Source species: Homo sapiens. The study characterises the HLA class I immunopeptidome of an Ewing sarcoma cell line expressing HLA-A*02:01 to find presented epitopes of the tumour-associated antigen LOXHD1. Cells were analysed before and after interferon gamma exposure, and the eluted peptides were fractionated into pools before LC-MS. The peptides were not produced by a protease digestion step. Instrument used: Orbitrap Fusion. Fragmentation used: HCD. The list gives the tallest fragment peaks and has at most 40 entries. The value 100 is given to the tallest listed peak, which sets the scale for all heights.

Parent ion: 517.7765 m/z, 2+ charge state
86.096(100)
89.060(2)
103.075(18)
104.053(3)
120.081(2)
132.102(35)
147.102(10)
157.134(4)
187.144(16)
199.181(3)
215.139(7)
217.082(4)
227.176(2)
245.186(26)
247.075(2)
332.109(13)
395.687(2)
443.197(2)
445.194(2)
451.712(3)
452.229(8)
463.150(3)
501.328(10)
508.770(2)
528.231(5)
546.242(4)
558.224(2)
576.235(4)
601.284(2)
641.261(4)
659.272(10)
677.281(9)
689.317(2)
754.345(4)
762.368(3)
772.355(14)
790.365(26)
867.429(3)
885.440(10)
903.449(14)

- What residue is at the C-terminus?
  Leucine or isoleucine, i.e. L/I.

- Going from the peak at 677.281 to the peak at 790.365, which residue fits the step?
  The residue matching the gap of 113.084 is leucine or isoleucine (L/I), residue mass 113.084.

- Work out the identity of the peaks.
  132.10: y1 | 245.19: y2 | 215.14: b2 | 546.24: b5 | 677.28: b6 | 790.37: b7 | 903.45: b8 | 227.18: y2-H2O | 528.23: b5-H2O | 659.27: b6-H2O | 772.36: b7-H2O | 885.44: b8-H2O | 187.14: a2 | 762.37: a7 | 508.77: parent-H2O^2 | 217.08: SE internal | 247.08: DM internal | 332.11: SED internal | 445.19: LSED internal | 463.15: SEDM internal | 86.10: immonium L/I | 104.05: immonium M

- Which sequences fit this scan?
    TLSEDMILL (confidence 0.99)